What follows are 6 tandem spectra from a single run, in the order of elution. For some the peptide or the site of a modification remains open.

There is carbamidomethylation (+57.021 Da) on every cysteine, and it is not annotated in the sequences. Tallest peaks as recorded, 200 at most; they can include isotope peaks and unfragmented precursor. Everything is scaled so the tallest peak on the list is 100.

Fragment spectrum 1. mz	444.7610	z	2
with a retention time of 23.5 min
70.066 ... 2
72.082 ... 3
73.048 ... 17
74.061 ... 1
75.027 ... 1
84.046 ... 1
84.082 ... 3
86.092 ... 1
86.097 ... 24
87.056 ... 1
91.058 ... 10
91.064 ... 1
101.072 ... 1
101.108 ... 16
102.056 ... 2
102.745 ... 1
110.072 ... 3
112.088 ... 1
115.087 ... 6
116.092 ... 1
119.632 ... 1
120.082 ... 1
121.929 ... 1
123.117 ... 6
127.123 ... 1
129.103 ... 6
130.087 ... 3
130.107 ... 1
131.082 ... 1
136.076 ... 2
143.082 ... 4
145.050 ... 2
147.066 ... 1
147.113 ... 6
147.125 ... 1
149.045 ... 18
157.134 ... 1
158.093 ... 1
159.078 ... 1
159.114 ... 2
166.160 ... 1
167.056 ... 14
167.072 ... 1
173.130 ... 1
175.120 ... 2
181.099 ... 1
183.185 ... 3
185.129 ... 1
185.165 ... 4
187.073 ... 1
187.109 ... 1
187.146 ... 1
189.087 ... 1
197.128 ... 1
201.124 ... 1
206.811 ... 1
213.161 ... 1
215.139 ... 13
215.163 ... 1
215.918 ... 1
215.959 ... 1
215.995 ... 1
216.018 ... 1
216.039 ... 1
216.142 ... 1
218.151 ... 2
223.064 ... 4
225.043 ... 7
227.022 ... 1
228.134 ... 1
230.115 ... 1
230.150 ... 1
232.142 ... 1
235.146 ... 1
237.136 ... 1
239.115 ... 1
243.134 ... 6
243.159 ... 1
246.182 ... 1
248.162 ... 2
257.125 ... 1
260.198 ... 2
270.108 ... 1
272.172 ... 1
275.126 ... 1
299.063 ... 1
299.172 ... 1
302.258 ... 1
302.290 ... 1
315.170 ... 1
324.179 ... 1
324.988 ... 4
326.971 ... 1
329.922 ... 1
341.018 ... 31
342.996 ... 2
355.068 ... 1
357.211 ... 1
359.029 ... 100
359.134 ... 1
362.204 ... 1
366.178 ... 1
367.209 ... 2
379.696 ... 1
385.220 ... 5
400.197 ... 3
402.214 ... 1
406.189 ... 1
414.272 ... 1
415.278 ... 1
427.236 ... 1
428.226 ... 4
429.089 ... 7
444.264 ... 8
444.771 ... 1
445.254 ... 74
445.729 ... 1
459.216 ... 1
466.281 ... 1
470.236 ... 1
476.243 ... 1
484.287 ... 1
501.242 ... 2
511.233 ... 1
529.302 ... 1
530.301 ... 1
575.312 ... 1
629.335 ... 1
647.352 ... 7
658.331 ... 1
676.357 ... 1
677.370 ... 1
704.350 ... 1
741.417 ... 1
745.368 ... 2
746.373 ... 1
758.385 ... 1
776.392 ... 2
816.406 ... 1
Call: IVTVNNTK - probable, 90%
Elemental formula: C38H69N11O13; Mass error: -0.2 ppm; Backbone bonds with an ion: 6 of 7; Protein match: ATP synthase gamma chain, chloroplastic (ATP, D8LBF0)
Peak annotations: 72.082 (imm. V), 74.061 (imm. T), 84.082 (imm. K-NH3), 86.097 (imm. L/I), 87.056 (imm. N), 101.108 (imm. K), 129.103 (y1-H2O), 130.087 (y1-NH3), 130.107 (y1-H2O+i), 147.113 (y1), 185.165 (a2), 213.161 (b2), 230.115 (y4-NH3(2+)), 230.150 (y2-H2O), 248.162 (y2), 362.204 (y3), 459.216 (y4-NH3), 476.243 (y4), 575.312 (y5), 676.357 (y6)
Further peaks fit a co-eluting peptide: AASEDGPLK, charge 2, m/z 444.23; its peaks: 143.082 (b2), 260.198 (y2), 414.272 (y4), 529.302 (y5), 745.368 (y7), 816.406 (y8)

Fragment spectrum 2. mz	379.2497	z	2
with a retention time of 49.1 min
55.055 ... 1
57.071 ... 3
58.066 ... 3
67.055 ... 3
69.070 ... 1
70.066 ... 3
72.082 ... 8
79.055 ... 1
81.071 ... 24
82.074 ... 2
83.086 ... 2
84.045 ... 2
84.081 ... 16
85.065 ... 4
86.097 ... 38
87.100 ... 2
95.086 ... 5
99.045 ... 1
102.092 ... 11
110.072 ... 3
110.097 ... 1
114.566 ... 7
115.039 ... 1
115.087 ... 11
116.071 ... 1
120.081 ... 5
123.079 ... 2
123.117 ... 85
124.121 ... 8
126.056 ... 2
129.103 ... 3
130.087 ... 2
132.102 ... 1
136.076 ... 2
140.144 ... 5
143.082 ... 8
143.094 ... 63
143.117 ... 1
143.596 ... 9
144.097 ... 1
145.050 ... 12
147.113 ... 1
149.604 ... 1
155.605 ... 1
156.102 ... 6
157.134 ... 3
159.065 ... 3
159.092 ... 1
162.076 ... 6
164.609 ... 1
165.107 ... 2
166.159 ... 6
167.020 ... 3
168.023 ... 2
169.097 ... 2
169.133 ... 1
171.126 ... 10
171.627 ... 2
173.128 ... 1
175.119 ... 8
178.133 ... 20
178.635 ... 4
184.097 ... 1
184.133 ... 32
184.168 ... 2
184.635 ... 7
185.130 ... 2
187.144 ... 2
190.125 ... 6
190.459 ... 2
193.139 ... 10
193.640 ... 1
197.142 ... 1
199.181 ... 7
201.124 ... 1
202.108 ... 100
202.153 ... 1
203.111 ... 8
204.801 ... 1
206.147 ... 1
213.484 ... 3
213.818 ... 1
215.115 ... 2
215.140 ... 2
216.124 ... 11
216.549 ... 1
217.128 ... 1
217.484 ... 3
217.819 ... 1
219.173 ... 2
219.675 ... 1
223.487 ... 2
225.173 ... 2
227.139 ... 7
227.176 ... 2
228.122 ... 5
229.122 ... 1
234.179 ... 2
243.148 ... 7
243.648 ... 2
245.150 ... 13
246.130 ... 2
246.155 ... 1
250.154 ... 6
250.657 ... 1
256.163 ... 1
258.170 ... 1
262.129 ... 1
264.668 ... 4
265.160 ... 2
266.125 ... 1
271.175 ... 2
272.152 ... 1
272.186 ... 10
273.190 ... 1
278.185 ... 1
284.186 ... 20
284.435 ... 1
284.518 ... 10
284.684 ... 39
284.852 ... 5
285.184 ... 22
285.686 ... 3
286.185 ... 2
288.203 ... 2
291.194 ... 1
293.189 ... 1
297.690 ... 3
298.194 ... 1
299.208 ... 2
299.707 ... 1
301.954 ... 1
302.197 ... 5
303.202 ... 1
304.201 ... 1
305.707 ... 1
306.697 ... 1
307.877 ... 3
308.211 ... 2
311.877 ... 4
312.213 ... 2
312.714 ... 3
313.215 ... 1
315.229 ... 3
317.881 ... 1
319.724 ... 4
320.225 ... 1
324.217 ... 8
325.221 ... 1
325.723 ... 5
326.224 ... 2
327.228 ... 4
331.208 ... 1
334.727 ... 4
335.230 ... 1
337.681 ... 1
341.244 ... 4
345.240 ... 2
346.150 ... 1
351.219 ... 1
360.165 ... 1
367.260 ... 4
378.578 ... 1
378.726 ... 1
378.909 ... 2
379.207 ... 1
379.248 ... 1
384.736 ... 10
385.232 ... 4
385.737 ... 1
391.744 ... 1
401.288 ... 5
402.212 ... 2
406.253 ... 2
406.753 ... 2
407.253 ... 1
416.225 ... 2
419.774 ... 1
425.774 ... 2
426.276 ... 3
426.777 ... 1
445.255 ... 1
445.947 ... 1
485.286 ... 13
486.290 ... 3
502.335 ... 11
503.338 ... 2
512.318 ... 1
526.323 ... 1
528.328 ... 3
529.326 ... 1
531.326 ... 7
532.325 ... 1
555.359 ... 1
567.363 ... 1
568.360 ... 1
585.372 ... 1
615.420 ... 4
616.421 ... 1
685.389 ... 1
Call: AAITILR - favoured, 80% or AALTLLR - outside chance, 10%
Peak annotations under the best match: 86.097 (imm. L/I), 87.100 (imm. L/I+i), 115.087 (a2), 143.082 (b2), 175.119 (y1), 256.163 (b3), 271.175 (y2-NH3), 288.203 (y2), 299.208 (y5-H2O(2+)), 299.707 (y5-H2O(2+)+i), 308.211 (y5(2+)), 334.727 (y6-H2O(2+)), 335.230 (y6-H2O(2+)+i), 379.248 (precursor(2+)), 401.288 (y3), 502.335 (y4), 503.338 (y4+i), 615.420 (y5), 616.421 (y5+i)

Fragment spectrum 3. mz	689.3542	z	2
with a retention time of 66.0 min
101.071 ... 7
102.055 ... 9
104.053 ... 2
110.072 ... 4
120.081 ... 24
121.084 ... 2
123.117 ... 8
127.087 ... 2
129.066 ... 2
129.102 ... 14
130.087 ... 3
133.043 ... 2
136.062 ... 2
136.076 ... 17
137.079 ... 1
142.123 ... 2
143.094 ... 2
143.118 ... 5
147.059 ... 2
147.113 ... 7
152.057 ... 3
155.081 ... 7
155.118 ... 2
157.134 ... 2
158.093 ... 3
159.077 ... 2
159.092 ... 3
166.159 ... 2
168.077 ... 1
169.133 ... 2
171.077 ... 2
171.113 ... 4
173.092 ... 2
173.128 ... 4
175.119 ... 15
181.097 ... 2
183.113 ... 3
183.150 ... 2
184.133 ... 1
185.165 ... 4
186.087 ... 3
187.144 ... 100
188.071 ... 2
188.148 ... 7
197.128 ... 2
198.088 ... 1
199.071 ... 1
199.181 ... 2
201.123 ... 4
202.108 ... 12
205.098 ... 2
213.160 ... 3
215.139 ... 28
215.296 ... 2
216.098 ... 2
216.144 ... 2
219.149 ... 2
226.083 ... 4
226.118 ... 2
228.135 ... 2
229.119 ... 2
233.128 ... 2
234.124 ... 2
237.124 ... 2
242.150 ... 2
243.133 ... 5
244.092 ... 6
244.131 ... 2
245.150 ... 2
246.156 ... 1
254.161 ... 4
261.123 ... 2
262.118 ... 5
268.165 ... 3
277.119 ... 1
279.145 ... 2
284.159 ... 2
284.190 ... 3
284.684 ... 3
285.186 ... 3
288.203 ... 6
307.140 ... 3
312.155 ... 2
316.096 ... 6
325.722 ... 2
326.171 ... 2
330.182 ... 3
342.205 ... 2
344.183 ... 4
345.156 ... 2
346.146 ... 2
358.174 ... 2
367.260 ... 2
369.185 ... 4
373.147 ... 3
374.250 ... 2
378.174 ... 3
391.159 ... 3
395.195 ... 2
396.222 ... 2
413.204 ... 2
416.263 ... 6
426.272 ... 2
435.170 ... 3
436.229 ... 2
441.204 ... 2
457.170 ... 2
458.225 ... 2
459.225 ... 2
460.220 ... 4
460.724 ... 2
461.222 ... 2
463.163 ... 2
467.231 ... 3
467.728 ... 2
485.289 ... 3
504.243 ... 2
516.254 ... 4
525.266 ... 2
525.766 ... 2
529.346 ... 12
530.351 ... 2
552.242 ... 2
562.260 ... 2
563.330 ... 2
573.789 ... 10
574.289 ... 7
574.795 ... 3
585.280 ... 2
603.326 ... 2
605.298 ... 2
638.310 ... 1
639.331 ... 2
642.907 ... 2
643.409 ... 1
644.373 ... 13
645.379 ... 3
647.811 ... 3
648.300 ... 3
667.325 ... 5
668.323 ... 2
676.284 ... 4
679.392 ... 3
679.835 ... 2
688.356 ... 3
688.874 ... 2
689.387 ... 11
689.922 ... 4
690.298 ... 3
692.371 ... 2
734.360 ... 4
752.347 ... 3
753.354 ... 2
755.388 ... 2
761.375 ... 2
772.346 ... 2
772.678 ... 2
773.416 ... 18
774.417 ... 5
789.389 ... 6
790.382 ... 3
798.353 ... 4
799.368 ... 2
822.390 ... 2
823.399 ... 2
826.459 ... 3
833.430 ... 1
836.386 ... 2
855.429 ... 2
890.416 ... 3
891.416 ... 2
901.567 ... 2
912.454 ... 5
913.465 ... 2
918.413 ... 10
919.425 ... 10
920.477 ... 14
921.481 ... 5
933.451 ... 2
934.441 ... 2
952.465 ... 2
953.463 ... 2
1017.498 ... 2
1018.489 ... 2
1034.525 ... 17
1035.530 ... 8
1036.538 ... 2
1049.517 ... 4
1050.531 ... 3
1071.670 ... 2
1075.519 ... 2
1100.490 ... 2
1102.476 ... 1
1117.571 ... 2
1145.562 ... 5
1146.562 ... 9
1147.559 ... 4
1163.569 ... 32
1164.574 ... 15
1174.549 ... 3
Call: TIENFEDLQLR - secure, 99%
Elemental formula: C60H96N16O21; Mass error: +0.2 ppm; Backbone bonds with an ion: 9 of 10; Protein match: Large ribosomal subunit protein uL13c (rpl13, D1J730)
Peak annotations: 101.071 (imm. Q), 102.055 (imm. E), 120.081 (imm. F), 121.084 (imm. F+i), 158.093 (y1-NH3), 175.119 (y1), 187.144 (a2), 188.148 (a2+i), 197.128 (b2-H2O), 201.123 (int. DL-CO), 215.139 (b2), 216.098 (int. EN-CO), 216.144 (b2+i), 226.083 (int. EN-H2O), 229.119 (int. DL), 234.124 (int. NF-CO), 242.150 (int. LQ), 243.133 (int. IE), 244.092 (int. EN), 262.118 (int. NF), 277.119 (int. FE), 288.203 (y2), 326.171 (b3-H2O), 344.183 (b3), 391.159 (int. ENF), 416.263 (y3), 458.225 (b4), 504.243 (int. IENF), 529.346 (y4), 530.351 (y4+i), 605.298 (b5), 644.373 (y5), 645.379 (y5+i), 773.416 (y6), 774.417 (y6+i), 920.477 (y7), 921.481 (y7+i), 1017.498 (y8-NH3), 1034.525 (y8), 1035.530 (y8+i), 1036.538 (y8+2i), 1145.562 (y9-H2O), 1163.569 (y9), 1164.574 (y9+i)

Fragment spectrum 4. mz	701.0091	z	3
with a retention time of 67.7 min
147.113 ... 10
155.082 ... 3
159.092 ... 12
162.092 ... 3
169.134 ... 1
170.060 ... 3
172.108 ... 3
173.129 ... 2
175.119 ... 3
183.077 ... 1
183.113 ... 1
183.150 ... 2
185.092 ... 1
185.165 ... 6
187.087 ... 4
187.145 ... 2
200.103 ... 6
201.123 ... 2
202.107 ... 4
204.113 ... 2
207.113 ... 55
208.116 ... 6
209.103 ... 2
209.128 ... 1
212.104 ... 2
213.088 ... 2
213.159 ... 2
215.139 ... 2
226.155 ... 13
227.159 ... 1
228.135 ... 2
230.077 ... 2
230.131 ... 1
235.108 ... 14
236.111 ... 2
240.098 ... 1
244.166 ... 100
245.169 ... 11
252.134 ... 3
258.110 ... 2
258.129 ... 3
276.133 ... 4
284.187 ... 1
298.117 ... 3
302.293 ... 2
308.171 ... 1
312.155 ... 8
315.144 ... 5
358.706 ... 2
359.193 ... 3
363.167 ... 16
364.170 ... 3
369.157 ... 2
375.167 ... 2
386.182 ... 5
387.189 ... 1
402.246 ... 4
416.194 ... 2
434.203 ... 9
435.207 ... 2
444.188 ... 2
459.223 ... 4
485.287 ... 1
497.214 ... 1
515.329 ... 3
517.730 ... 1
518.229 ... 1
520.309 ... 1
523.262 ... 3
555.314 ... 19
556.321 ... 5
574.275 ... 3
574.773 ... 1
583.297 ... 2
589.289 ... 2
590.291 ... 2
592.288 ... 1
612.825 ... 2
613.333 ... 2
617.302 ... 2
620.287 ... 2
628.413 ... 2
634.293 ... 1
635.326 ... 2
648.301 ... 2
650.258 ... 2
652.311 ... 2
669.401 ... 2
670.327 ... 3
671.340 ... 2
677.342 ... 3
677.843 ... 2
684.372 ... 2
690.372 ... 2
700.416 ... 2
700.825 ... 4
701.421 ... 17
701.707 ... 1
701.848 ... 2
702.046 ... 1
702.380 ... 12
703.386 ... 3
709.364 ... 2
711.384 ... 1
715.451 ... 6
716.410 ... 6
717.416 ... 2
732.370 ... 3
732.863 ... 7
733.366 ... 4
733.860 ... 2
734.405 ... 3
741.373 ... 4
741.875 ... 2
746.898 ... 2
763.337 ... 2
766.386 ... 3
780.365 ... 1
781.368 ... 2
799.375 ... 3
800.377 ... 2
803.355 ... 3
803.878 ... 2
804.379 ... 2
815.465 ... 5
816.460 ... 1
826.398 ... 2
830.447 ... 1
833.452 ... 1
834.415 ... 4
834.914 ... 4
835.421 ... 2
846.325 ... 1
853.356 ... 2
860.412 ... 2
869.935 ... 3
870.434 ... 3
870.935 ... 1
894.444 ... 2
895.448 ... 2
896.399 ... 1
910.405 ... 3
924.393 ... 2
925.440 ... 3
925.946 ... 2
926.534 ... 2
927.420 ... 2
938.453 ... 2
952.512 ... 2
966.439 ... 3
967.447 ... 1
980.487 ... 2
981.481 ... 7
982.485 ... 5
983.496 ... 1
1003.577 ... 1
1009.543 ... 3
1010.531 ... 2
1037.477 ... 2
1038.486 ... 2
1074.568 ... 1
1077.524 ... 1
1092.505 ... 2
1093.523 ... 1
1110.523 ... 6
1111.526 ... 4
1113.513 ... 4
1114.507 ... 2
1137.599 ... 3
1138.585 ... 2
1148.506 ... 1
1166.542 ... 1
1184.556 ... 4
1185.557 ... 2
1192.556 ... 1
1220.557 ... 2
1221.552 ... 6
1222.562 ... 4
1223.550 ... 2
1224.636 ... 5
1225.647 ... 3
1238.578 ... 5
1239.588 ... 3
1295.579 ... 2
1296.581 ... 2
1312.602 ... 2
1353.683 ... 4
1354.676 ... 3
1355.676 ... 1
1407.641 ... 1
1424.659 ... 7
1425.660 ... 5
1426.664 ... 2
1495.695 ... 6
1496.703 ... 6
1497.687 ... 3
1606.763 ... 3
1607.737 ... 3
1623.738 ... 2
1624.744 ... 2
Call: SFQAWQESGAGHLFPVDPK - secure, 99%
Elemental formula: C97H137N25O28; Mass error: -0.5 ppm; Backbone bonds with an ion: 13 of 18; Protein match: MRPL25 domain-containing protein (Esi_0058_0050, D7G4S4)
Peak annotations: 147.113 (y1), 159.092 (imm. W), 172.108 (int. QA-CO), 185.092 (int. DP-CO), 200.103 (int. QA), 207.113 (a2), 208.116 (a2+i), 213.088 (int. DP), 226.155 (y2-H2O), 227.159 (y2-H2O+i), 235.108 (b2), 236.111 (b2+i), 240.098 (int. QE-H2O), 244.166 (y2), 245.169 (y2+i), 258.110 (int. QE), 276.133 (int. FQ), 308.171 (int. GHL), 312.155 (int. PVD), 315.144 (int. WQ), 359.193 (y3), 363.167 (b3), 364.170 (b3+i), 386.182 (int. QAW), 416.194 (b4-H2O), 434.203 (b4), 435.207 (b4+i), 444.188 (int. WQE), 459.223 (int. FPVD), 555.314 (y5), 556.321 (y5+i), 592.288 (a5), 612.825 (y12(2+)), 620.287 (b5), 677.342 (y13(2+)), 677.843 (y13(2+)+i), 684.372 (y6-H2O), 732.370 (y14-H2O(2+)), 732.863 (y14-NH3(2+)), 733.366 (y14-NH3(2+)+i), 741.373 (y14(2+)), 741.875 (y14(2+)+i), 815.465 (y7), 834.415 (y15(2+)), 834.914 (y15(2+)+i), 835.421 (y15(2+)+2i), 869.935 (y16(2+)), 870.434 (y16(2+)+i), 870.935 (y16(2+)+2i), 925.440 (y17-NH3(2+)), 925.946 (y17-NH3(2+)+i), 1009.543 (y9), 1137.599 (y11), 1224.636 (y12), 1225.647 (y12+i), 1353.683 (y13), 1354.676 (y13+i), 1355.676 (y13+2i)

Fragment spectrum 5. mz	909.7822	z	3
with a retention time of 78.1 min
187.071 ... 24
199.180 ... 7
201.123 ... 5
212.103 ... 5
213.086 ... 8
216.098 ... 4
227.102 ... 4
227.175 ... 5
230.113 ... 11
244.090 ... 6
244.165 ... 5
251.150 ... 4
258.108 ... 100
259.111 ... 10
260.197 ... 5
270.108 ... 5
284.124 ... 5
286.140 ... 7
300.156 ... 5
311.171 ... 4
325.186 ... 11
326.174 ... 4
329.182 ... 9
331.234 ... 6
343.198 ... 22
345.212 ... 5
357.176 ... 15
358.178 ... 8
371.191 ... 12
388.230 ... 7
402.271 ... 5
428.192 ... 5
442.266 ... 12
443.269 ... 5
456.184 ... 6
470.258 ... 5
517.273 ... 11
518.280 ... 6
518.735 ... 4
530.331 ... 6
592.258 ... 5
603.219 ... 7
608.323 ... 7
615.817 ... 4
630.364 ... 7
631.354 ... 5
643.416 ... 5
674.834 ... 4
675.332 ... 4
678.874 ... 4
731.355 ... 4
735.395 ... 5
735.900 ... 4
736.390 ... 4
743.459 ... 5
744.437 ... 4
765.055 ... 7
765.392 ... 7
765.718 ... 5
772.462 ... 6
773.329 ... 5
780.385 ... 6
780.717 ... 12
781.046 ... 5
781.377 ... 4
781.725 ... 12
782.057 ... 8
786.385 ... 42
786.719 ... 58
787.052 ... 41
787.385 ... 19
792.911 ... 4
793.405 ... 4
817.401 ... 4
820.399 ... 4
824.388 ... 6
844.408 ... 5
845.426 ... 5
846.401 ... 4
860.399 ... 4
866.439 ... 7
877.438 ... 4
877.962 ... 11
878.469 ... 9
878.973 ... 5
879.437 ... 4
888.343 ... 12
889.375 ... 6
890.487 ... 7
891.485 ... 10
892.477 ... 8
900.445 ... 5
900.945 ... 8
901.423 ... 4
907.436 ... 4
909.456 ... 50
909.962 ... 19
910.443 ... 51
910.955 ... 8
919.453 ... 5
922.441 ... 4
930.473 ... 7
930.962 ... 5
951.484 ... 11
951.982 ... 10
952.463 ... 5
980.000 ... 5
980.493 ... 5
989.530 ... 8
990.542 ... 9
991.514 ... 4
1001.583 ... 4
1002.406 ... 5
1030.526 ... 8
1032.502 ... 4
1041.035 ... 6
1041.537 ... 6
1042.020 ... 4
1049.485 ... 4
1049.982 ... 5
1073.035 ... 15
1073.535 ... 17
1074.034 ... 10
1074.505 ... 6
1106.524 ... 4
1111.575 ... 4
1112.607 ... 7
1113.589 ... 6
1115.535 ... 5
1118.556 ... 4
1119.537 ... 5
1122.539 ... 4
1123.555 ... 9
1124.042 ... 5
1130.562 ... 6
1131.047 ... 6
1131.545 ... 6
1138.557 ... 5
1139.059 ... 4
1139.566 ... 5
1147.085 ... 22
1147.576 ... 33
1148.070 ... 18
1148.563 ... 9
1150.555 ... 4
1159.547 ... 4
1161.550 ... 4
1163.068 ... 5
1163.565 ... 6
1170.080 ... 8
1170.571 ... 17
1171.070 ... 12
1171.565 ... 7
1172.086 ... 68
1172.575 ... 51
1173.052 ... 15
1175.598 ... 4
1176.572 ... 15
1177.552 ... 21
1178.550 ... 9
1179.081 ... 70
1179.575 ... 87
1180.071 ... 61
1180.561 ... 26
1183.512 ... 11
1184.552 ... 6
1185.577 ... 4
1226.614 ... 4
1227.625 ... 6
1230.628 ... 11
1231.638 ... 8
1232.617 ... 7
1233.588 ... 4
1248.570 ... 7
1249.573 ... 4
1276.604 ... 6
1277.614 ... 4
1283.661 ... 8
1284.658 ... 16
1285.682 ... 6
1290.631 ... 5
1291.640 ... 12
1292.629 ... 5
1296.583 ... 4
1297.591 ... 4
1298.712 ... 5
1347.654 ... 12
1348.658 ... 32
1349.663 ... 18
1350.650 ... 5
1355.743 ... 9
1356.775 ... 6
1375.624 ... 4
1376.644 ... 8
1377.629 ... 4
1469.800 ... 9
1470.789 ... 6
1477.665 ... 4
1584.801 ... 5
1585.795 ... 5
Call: ADAIPDGWM[+15.9949]GLDNGPEATKEIQAALK - secure, 99%
Elemental formula: C118H187N31O41S; Mass error: +1.0 ppm; Backbone bonds with an ion: 18 of 25; Protein match: Phosphoglycerate kinase (Esi_0151_0005, D8LFP9)
Peak annotations: 187.071 (b2), 230.113 (a3), 258.108 (b3), 259.111 (b3+i), 260.197 (y2), 270.108 (int. PDG), 284.124 (int. GPE), 286.140 (int. GLD), 331.234 (y3), 343.198 (a4), 371.191 (b4), 402.271 (y4), 442.266 (y8-NH3(2+)), 530.331 (y5), 603.219 (int. PDGWM[+15.9949]), 643.416 (y6), 735.395 (y14(2+)), 735.900 (y14(2+)+i), 772.462 (y7), 792.911 (y15(2+)), 877.962 (y17(2+)), 878.469 (y17(2+)+i), 878.973 (y17(2+)+2i), 951.484 (y18(2+)), 951.982 (y18(2+)+i), 1001.583 (y9), 1041.035 (y20-CH4SO(2+)), 1041.537 (y20-CH4SO(2+)+i), 1073.035 (y20(2+)), 1073.535 (y20(2+)+i), 1074.034 (y20(2+)+2i), 1130.562 (y21(2+)), 1170.080 (y22-H2O(2+)), 1170.571 (y22-NH3(2+)), 1171.070 (y22-NH3(2+)+i), 1171.565 (y22-NH3(2+)+2i), 1179.081 (y22(2+)), 1179.575 (y22(2+)+i), 1180.071 (y22(2+)+2i), 1226.614 (y23-H2O(2+)), 1298.712 (y12), 1355.743 (y13), 1469.800 (y14), 1584.801 (y15), 1585.795 (y15+i)
Further peaks fit a co-eluting peptide: IADGLGDGEVM[+15.9949]LLENVR, charge 2, m/z 908.96; its peaks: 300.156 (b3), 357.176 (b4), 388.230 (y3), 470.258 (b5), 517.273 (y4), 1290.631 (y11), 1347.654 (y12)

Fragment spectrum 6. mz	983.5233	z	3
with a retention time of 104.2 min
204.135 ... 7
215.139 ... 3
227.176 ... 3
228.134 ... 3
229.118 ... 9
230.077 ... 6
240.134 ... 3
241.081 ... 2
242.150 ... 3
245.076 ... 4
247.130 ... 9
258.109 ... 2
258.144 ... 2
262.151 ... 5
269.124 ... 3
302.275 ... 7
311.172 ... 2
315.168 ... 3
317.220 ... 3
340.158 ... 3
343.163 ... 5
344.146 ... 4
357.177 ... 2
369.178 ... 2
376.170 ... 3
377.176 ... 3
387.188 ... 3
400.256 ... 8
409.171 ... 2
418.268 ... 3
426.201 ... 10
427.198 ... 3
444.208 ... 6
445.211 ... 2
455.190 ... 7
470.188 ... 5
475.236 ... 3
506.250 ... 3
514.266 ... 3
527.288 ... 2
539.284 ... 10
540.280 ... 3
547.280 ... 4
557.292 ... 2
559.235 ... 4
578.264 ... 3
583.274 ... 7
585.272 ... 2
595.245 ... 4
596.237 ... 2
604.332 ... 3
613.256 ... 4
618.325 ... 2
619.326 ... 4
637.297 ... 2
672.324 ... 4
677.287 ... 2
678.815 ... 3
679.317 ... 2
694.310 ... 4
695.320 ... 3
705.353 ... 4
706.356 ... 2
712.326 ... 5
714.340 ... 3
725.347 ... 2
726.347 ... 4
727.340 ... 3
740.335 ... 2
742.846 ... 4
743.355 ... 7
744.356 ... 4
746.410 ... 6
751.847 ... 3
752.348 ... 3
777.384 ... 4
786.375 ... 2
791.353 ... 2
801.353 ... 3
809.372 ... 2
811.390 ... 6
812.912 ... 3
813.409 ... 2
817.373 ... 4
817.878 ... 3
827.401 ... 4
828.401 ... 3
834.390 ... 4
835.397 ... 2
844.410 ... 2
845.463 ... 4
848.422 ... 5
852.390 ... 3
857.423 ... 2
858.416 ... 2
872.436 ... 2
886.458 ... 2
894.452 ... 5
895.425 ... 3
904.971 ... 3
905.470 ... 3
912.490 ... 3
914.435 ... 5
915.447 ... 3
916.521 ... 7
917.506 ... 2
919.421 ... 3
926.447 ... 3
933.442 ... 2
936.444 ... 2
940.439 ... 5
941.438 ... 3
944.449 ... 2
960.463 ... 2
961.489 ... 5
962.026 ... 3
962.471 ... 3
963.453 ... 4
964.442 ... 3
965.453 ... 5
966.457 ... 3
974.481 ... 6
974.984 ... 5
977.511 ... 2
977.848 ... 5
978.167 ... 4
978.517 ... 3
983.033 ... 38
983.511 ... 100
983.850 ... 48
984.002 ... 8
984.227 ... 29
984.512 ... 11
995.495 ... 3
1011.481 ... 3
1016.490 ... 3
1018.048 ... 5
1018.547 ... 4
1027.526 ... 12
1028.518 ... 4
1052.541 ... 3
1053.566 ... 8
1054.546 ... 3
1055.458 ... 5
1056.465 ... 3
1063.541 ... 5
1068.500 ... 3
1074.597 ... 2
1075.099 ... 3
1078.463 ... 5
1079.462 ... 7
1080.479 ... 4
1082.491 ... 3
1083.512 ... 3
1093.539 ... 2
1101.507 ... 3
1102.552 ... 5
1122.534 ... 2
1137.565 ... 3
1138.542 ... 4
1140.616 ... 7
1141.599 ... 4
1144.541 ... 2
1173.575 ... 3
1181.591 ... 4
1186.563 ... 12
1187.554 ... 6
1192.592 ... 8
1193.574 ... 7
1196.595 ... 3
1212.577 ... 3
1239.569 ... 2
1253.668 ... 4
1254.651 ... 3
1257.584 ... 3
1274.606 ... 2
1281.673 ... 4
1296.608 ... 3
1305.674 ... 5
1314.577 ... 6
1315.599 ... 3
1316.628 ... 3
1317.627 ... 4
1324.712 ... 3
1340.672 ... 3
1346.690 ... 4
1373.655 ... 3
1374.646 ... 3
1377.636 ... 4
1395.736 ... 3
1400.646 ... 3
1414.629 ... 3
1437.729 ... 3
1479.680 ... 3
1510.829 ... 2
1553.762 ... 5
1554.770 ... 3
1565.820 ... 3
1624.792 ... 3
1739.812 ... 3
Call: KEEGDLELIILAAGSEVQHAVAAADTLGK - secure, 99%
Elemental formula: C128H214N34O45; Mass error: -0.7 ppm; Backbone bonds with an ion: 20 of 28; Protein match: transketolase (Esi_0002_0327, D7FQF5)
Peak annotations: 204.135 (y2), 240.134 (b2-H2O), 242.150 (int. AVA), 258.109 (int. AAD), 258.144 (b2), 317.220 (y3), 357.177 (int. EVQ), 369.178 (b3-H2O), 387.188 (b3), 400.256 (y4-H2O), 418.268 (y4), 426.201 (b4-H2O), 444.208 (b4), 445.211 (b4+i), 514.266 (b9(2+)), 527.288 (y11(2+)), 559.235 (b5), 604.332 (y6), 672.324 (b6), 746.410 (y8), 777.384 (y16(2+)), 801.353 (b7), 812.912 (y17(2+)), 813.409 (y17(2+)+i), 845.463 (y9), 848.422 (y18(2+)), 904.971 (y19(2+)), 905.470 (y19(2+)+i), 914.435 (b8), 915.447 (b8+i), 916.521 (y10), 977.511 (precursor-H2O(3+)), 977.848 (precursor-NH3(3+)), 1018.048 (y21(2+)), 1018.547 (y21(2+)+i), 1027.526 (b9), 1052.541 (b20(2+)), 1053.566 (y11), 1074.597 (y22(2+)), 1075.099 (y22(2+)+i), 1140.616 (b10), 1253.668 (b11), 1281.673 (y26(2+)), 1324.712 (b12), 1553.762 (y16), 1554.770 (y16+i), 1624.792 (y17)

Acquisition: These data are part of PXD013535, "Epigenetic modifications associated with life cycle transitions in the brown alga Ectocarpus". Species sampled: Ectocarpus siliculosus. Sample details: strain: Ec32; material: histones from isolated nuclei; extract: acid-extracted histones, SDS-PAGE gel band, protease digest. The peptides result from digestion with trypsin. Fragmentation: HCD; instrument: Q Exactive HF-X.